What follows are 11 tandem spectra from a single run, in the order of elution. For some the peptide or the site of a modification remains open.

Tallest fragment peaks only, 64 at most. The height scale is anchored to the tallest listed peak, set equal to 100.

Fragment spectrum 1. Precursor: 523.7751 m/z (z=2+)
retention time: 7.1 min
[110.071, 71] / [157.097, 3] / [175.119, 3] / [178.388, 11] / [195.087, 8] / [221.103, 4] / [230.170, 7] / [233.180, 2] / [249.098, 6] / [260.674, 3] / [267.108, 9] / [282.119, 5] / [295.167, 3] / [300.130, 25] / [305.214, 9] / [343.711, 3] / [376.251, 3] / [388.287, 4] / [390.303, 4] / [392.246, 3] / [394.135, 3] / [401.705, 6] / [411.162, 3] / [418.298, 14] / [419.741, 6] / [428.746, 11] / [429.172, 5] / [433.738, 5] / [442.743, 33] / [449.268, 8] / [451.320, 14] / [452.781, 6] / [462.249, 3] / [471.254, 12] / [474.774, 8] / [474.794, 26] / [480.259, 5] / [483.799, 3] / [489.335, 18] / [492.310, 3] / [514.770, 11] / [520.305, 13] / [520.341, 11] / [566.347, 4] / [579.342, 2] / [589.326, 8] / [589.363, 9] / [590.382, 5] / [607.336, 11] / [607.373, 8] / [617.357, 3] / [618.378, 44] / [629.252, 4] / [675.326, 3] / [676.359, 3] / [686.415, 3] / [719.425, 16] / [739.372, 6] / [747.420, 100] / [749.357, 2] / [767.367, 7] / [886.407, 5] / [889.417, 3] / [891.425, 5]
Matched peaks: 110.071: Imm-H, 195.087: int HG, 249.098: int EH-H2O, 267.108: int EH, 282.119: y3-H2O, 300.130: y3, 305.214: whole tag, 390.303: a1, 411.162: y4-H2O, 418.298: b1, 429.172: y4, 433.738: b5-H2O++, 442.743: b5++, 462.249: b6-H2O++, 471.254: b6++, 489.335: b2, 514.770: precursor-H2O++, 590.382: a3, 618.378: b3, 629.252: y6, 719.425: a4, 747.420: b4
Candidate peptides: {"(tmtpro)-LAEEHGS": "strong"}
Bonds covered: 6 of 6
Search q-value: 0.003
Measured neutral mass: 1045.536 Da

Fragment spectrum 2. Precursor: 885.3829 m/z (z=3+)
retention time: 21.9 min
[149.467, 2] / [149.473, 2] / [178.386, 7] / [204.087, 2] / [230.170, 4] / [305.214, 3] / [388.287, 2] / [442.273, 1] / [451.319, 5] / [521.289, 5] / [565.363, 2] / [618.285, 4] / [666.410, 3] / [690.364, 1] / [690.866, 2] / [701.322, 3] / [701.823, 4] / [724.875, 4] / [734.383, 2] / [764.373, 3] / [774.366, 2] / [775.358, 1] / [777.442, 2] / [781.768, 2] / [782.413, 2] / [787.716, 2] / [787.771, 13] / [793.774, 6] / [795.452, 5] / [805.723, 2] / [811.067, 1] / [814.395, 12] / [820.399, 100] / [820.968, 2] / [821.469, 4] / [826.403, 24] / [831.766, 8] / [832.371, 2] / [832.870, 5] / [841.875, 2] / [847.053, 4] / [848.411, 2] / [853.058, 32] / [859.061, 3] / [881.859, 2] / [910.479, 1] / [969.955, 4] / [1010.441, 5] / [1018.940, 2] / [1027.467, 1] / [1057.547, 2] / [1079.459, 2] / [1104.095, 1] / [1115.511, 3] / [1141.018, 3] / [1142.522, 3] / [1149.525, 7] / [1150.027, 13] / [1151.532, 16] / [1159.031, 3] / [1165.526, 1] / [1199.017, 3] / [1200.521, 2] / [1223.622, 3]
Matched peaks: 305.214: whole tag, 451.319: y1, 521.289: b2, 565.363: y2, 666.410: y3, 690.364: y9-H3PO4++, 690.866: y9-H3PO4++ 13C, 764.373: b4, 777.442: y4-H2O, 795.452: y4, 910.479: y5, 1010.441: b6, 1057.547: y6, 1079.459: b7-H3PO4, 1223.622: y8-H3PO4
Candidate peptides: {"(tmtpro)-TDNEMDS(ph)RPS(ph)FDETNK(tmtpro)": "strong"}
Bonds covered: 9 of 15
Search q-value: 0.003
Measured neutral mass: 2653.127 Da

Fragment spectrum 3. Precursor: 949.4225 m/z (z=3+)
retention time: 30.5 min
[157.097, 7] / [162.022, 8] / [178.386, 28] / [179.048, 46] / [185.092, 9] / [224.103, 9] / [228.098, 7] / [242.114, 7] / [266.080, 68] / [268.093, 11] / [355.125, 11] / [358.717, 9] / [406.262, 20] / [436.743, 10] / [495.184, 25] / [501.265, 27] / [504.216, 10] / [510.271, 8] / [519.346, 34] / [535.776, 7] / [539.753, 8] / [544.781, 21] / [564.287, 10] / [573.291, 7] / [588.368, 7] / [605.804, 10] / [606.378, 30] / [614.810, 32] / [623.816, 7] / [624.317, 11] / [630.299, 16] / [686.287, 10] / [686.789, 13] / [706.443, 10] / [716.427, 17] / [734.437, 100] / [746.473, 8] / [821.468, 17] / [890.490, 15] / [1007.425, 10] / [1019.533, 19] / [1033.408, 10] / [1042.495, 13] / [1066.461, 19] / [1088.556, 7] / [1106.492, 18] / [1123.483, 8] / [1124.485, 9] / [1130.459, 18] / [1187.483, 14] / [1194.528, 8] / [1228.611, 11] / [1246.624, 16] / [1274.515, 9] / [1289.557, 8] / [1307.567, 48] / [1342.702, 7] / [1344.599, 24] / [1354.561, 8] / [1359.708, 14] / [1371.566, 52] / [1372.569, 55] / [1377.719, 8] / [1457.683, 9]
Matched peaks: 157.097: int PS-CO, 179.048: y1, 185.092: int PS, 224.103: int PSG-H2O, 242.114: int PSG, 266.080: y2, 406.262: b1, 519.346: b2, 588.368: b3-H2O, 606.378: b3, 686.287: y13++, 686.789: y13++ 13C, 706.443: a4, 716.427: b4-H2O, 734.437: b4, 821.468: b5, 890.490: b6-H3PO4, 1019.533: b7-H3PO4, 1033.408: y9, 1066.461: y10-CH4SO, 1123.483: y11-CH4SO, 1124.485: y11-CH4SO 13C, 1130.459: y10, 1187.483: y11, 1274.515: y12, 1307.567: y13-CH4SO, 1344.599: b10-H2O, 1371.566: y13, 1372.569: y13 13C, 1377.719: b11-H3PO4, 1457.683: b11-H2O
Candidate peptides: {"(tmtpro)-TLSQSS(ph)ESGTLPSGPPGHTM(ox)EVSC(cam)": "strong"}
Bonds covered: 12 of 23
Measured neutral mass: 2845.246 Da

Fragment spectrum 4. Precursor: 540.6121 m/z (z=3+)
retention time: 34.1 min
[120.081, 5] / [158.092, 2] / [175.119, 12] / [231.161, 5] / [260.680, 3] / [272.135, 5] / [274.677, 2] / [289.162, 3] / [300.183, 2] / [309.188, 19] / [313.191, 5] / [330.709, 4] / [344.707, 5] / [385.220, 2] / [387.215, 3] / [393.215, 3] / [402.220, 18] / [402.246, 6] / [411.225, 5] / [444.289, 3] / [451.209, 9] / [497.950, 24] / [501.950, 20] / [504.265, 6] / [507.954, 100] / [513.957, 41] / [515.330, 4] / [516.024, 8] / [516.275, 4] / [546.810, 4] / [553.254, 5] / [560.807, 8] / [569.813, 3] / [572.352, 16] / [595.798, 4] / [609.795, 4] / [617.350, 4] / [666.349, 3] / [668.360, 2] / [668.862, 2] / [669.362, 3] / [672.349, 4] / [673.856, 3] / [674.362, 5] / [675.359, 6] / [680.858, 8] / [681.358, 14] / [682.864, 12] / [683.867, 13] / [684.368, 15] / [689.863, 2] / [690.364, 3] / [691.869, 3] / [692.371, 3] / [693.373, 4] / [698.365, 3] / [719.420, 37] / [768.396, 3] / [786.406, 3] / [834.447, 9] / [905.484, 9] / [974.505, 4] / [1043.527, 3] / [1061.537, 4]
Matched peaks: 120.081: Imm-F, 158.092: y1-NH3, 175.119: y1, 231.161: b1++, 272.135: y2-NH3, 274.677: b2++, 289.162: y2, 309.188: b3-H3PO4++, 344.707: b4-H3PO4++, 385.220: y3-NH3, 402.220: b5-H3PO4++, 402.246: y3, 451.209: b5++, 504.265: b7-H3PO4++, 507.954: precursor-H3PO4+++, 515.330: y4, 553.254: b7++, 560.807: b8-H3PO4++, 572.352: y5, 609.795: b8++, 719.420: y6, 834.447: y7, 905.484: y8, 974.505: y9-H3PO4, 1061.537: y10-H3PO4
Candidate peptides: {"(tmtpro)-RSS(ph)ADFGLLNR": "strong", "(tmtpro)-RS(ph)SADFGLLNR": "very weak"}
Positional isomers that this scan does not fully resolve.
Bonds covered: 10 of 10
Measured neutral mass: 1618.814 Da

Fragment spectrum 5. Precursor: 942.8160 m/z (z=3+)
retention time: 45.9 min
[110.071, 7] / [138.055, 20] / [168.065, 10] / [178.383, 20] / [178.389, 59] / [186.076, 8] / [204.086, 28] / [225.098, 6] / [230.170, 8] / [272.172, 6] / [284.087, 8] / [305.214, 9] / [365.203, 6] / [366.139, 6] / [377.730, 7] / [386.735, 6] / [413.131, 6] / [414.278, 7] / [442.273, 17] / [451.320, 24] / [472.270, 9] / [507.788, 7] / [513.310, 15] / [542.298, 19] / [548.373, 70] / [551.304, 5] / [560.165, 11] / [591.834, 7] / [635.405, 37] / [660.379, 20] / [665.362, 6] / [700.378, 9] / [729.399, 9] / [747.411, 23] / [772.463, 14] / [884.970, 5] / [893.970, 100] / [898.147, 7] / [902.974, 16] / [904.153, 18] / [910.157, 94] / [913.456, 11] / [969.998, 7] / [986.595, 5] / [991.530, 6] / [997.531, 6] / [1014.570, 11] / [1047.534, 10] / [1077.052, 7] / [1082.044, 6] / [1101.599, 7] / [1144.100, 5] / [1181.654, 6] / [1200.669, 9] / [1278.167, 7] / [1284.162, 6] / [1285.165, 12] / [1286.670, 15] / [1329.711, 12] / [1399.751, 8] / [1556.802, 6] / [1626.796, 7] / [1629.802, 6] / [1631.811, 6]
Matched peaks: 110.071: Imm-H, 225.098: int HS, 305.214: whole tag, 365.203: b4-H2O++, 377.730: y4-H2O++, 386.735: y4++, 414.278: a1, 442.273: b1, 451.320: y1, 472.270: b6++, 507.788: b7++, 513.310: b2, 542.298: b8-H2O++, 548.373: y2, 551.304: b8++, 591.834: b9-H2O++, 635.405: y3, 660.379: b3, 665.362: b10++, 700.378: y11-H3PO4++, 729.399: b4-H2O, 747.411: b4, 772.463: y4, 910.157: precursor-H3PO4+++, 986.595: y6, 991.530: y17-H3PO4++, 1014.570: b7, 1047.534: b18-H3PO4++, 1101.599: b8, 1144.100: y20-H3PO4++, 1200.669: b9, 1329.711: b10, 1399.751: y11-H3PO4, 1556.802: b13-H3PO4
Candidate peptides: {"(tmtpro)-HAFSPVASVESAS(ph)GETLHSPK(tmtpro)": "weak", "(tmtpro)-HAFSPVASVES(ph)ASGETLHSPK(tmtpro)": "very weak"}
Positional isomers that this scan does not fully resolve.
Measured neutral mass: 2825.426 Da

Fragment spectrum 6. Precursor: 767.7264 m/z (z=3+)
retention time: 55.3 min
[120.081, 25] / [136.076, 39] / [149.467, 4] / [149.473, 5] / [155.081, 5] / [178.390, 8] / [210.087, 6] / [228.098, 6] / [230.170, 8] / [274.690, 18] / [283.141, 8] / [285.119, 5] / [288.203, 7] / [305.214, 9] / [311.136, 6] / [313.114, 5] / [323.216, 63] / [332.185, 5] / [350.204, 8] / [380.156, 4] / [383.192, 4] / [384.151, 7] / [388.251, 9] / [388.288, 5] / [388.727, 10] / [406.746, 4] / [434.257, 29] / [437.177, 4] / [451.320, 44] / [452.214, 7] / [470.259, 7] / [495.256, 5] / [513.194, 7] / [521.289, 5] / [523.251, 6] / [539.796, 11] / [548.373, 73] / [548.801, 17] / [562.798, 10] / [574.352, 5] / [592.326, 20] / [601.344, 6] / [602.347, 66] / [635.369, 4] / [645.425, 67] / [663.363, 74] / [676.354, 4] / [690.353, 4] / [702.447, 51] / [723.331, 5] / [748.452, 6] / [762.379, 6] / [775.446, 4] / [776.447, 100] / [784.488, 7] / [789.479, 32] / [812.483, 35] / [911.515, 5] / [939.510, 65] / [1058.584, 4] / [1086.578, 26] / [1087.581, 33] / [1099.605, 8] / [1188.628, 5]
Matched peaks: 120.081: Imm-F, 136.076: Imm-Y, 155.081: int GP, 274.690: y2++, 283.141: int YF-CO, 305.214: whole tag, 311.136: int YF, 323.216: y3++, 434.257: b1, 451.320: y1, 495.256: int AIYF, 521.289: b2, 548.373: y2, 592.326: b3, 635.369: a4, 645.425: y3, 663.363: b4, 702.447: y4, 748.452: a5, 776.447: b5, 789.479: y5, 911.515: a6, 939.510: b6, 1058.584: a7, 1086.578: b7, 1087.581: b7 13C
Candidate peptides: {"(tmtpro)-ESAAIYFTS(ph)GTSGPPK(tmtpro)": "moderate", "(tmtpro)-ESAAIYFT(ph)SGTSGPPK(tmtpro)": "very weak", "(tmtpro)-ESAAIYFTSGT(ph)SGPPK(tmtpro)": "very weak"}
Positional isomers that this scan does not fully resolve.
Measured neutral mass: 2300.157 Da

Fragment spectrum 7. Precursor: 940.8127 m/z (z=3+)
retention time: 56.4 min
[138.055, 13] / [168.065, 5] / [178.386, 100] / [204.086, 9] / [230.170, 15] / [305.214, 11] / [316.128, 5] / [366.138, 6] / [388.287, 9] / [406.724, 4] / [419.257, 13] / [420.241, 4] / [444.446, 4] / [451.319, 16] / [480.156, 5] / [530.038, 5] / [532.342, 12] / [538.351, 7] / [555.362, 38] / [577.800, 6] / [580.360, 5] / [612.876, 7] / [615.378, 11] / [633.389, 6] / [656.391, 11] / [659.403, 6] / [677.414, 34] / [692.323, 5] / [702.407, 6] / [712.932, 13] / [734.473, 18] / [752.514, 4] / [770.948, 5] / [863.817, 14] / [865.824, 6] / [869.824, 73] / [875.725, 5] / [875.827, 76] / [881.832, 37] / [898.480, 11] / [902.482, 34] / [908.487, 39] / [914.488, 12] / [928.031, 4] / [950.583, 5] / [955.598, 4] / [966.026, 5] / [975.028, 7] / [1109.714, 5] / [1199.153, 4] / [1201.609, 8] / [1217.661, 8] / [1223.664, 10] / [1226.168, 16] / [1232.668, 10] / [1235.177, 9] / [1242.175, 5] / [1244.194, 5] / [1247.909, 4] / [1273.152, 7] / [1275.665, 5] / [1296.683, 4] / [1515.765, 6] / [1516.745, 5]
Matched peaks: 305.214: whole tag, 419.257: b1, 451.319: y1, 532.342: b2, 555.362: y4++, 580.360: y2, 612.876: y5++, 615.378: b3-H2O, 633.389: b3, 656.391: y6++, 659.403: y3-H2O, 677.414: y3, 702.407: b4-H3PO4, 712.932: y7++, 1109.714: y4
Candidate peptides: {"(tmtpro)-NLTS(ph)S(ph)SLNDISDK(tmtpro)PEK(tmtpro)": "weak", "(tmtpro)-NLTS(ph)SS(ph)LNDISDK(tmtpro)PEK(tmtpro)": "very weak", "(tmtpro)-NLTSS(ph)S(ph)LNDISDK(tmtpro)PEK(tmtpro)": "very weak"}
Positional isomers that this scan does not fully resolve.
Measured neutral mass: 2819.416 Da

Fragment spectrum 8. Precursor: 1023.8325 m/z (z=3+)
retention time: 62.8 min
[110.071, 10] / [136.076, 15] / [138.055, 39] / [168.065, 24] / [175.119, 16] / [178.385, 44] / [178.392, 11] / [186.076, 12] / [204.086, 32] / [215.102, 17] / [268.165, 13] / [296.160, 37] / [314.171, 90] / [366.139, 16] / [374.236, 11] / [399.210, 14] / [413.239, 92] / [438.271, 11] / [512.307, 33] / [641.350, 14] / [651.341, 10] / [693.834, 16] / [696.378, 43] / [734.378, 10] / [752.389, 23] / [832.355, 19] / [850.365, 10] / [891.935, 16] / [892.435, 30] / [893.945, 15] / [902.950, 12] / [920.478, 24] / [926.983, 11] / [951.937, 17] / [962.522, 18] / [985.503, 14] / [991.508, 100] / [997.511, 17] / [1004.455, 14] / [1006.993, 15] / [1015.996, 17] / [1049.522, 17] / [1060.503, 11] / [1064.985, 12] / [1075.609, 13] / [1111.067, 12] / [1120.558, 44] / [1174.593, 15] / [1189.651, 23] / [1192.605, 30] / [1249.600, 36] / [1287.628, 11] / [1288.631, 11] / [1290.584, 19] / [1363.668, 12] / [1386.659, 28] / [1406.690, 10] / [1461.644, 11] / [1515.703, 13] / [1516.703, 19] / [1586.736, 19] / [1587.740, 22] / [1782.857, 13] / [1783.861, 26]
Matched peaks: 110.071: Imm-H, 136.076: Imm-Y, 175.119: y1, 268.165: int PVA, 438.271: int PLLN, 651.341: b3-H3PO4, 693.834: y14++, 752.389: b4-H3PO4, 832.355: b4-H2O, 850.365: b4, 891.935: y18++, 892.435: y18++ 13C, 920.478: y10, 962.522: b6-H3PO4, 1049.522: y11, 1060.503: b6, 1075.609: b7-H3PO4, 1120.558: y12, 1189.651: b8-H3PO4, 1249.600: y13, 1287.628: b8, 1288.631: b8 13C, 1386.659: y14, 1515.703: y15, 1516.703: y15 13C, 1586.736: y16, 1587.740: y16 13C, 1782.857: y18, 1783.861: y18 13C
Candidate peptides: {"(tmtpro)-S(ph)YNTPLLNPVAEHEAEGTAASGTSIR": "strong"}
Bonds covered: 11 of 25
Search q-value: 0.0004
Measured neutral mass: 3068.476 Da

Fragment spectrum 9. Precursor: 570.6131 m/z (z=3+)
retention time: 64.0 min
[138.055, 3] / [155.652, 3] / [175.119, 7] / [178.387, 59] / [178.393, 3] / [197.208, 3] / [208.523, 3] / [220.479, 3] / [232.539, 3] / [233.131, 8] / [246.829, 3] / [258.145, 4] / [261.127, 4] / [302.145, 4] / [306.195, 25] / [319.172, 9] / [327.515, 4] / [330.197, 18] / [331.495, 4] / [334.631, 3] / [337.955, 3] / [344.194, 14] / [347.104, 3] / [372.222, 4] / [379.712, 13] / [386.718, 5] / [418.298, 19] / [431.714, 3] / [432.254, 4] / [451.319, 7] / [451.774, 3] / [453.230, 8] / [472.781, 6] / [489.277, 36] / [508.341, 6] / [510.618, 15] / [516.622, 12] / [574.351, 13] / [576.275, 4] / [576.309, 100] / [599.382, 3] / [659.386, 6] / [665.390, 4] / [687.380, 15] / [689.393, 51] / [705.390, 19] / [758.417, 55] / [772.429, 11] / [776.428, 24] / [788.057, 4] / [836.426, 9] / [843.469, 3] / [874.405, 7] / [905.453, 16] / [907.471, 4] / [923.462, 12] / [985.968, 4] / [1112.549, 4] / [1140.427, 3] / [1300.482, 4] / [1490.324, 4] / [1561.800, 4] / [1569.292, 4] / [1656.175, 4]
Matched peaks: 175.119: y1, 233.131: int M(ox)I-CO, 258.145: int ISG, 261.127: int M(ox)I, 302.145: y3-NH3, 319.172: y3, 418.298: b1, 432.254: y4, 489.277: y5, 574.351: b3-H3PO4, 576.309: y6, 689.393: y7, 705.390: b4-H3PO4, 772.429: y8-CH4SO, 776.428: b5-H3PO4, 836.426: y8, 843.469: y9-CH4SO, 874.405: b5, 907.471: y9, 923.462: b6-H3PO4
Candidate peptides: {"(tmtpro)-LSS(ph)MAM(ox)ISGLSGR": "weak", "(tmtpro)-LS(ph)SMAM(ox)ISGLSGR": "weak"}
Positional isomers that this scan does not fully resolve.
Measured neutral mass: 1708.817 Da

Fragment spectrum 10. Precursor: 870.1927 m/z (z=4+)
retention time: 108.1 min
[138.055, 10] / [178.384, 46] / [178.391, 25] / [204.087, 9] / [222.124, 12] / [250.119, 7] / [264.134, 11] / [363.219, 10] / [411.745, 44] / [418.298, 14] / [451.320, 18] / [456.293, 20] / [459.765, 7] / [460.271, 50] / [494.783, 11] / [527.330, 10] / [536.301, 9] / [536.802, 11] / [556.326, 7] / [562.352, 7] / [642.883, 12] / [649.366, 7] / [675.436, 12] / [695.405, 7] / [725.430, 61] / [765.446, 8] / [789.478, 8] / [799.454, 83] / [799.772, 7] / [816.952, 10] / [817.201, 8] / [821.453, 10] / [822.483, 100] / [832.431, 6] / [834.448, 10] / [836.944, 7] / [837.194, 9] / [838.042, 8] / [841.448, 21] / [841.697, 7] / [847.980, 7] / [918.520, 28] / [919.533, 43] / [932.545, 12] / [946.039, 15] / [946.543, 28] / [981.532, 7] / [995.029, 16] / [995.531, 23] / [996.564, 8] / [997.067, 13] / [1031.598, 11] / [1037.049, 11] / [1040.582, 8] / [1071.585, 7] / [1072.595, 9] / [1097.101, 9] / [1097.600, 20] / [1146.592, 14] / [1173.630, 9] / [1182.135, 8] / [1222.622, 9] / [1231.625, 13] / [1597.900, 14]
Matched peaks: 363.219: y7++, 411.745: y8++, 418.298: b1, 456.293: y4, 460.271: y9++, 494.783: y10-H3PO4++, 527.330: y5, 562.352: b3, 642.883: b9++, 675.436: b4, 725.430: y7, 789.478: b5, 799.454: b12-H3PO4++, 822.483: y8, 847.980: b13-H3PO4++, 918.520: b6, 919.533: y9, 946.039: b15-H3PO4++, 946.543: b15-H3PO4++ 13C, 995.029: b15++, 995.531: b15++ 13C, 996.564: b16-H3PO4++, 997.067: b16-H3PO4++ 13C, 1031.598: b7, 1037.049: b16-NH3++, 1097.101: b18-H3PO4++, 1097.600: b18-H3PO4++ 13C, 1231.625: y23-H3PO4++, 1597.900: b12-H3PO4
Candidate peptides: {"(tmtpro)-LSGINEIPRPFS(ph)PPVTSNTS(ph)PPPTAPLAR": "strong"}
Bonds covered: 13 of 28
Measured neutral mass: 3476.742 Da

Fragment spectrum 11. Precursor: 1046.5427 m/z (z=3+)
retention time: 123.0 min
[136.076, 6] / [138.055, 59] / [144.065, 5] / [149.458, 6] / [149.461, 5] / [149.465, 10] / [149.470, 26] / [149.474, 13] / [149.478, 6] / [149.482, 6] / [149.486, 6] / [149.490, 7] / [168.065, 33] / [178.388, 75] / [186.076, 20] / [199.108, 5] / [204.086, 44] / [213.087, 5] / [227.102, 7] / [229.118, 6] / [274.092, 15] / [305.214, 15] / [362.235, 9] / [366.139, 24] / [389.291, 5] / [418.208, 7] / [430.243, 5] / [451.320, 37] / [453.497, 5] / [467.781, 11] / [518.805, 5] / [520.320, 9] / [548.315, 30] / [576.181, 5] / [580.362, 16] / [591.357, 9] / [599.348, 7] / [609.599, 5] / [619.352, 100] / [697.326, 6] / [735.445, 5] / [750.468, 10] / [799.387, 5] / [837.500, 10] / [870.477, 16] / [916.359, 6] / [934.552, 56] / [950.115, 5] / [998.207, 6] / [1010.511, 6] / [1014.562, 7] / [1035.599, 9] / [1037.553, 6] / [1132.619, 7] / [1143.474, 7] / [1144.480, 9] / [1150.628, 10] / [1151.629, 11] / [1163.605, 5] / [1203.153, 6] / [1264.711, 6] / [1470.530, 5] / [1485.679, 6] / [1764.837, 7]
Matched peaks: 305.214: whole tag, 362.235: b1, 451.320: y1, 467.781: y6++, 520.320: a2, 548.315: b2, 580.362: y2, 591.357: a3, 619.352: b3, 750.468: y4, 837.500: y5, 870.477: b6, 934.552: y6, 1035.599: y7, 1132.619: y8-H2O, 1150.628: y8, 1151.629: y8 13C
Candidate peptides: {"(tmtpro)-GWAPPGPS(ph)PSSGALDLLDTPSGLEK(tmtpro)": "weak", "(tmtpro)-GWAPPGPSPSS(ph)GALDLLDTPSGLEK(tmtpro)": "very weak", "(tmtpro)-GWAPPGPSPS(ph)SGALDLLDTPSGLEK(tmtpro)": "very weak"}
Positional isomers that this scan does not fully resolve.
Measured neutral mass: 3136.606 Da

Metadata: The sample was obtained from Mus musculus. Urea lysis, reduction/alkylation, Lys-C/trypsin digestion, TMT16plex (heart, kidney) or TMT11plex (liver) labelling with pooled reference channel, Fe-NTA phosphopeptide enrichment; nanoLC on Orbitrap Eclipse/Lumos, SPS-MS3, FAIMS. Sample details: strain: Collaborative Cross strains (mixed in multiplex); material: kidney; treatment: fasted 6 hours; extract: Fe-NTA phosphopeptide enrichment; multiplexed samples: male and female mice of 58 Collaborative Cross strains plus pooled reference. Enzyme: trypsin. These are HCD spectra.